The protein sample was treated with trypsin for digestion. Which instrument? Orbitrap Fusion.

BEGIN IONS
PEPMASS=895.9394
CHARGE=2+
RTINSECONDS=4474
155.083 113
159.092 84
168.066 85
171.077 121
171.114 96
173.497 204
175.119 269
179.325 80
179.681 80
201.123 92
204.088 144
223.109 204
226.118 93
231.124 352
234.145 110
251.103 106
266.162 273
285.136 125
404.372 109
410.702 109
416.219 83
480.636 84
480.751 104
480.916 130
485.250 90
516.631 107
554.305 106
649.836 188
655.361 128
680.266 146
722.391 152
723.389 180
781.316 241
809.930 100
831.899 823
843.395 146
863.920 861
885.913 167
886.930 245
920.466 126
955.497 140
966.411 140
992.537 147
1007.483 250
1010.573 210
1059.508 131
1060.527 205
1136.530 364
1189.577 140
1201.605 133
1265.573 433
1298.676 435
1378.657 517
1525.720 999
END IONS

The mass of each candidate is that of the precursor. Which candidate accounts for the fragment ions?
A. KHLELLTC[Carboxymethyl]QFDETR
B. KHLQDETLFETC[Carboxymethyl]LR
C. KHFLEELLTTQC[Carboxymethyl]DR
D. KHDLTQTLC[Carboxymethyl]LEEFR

Answer: C
Matched fragment ions of the b and y series: 4 for A, 4 for B, 12 for C and 5 for D.

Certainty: 99%
Peaks accounted for:
175.119 y_1
266.162 b_2
285.136 int(HF)
655.361 b_5
680.266 y_5
781.316 y_6
831.899 y_13²⁺
886.930 parent-H2O²⁺
1007.483 y_8
1010.573 b_8
1136.530 y_9
1265.573 y_10
1378.657 y_11
1525.720 y_12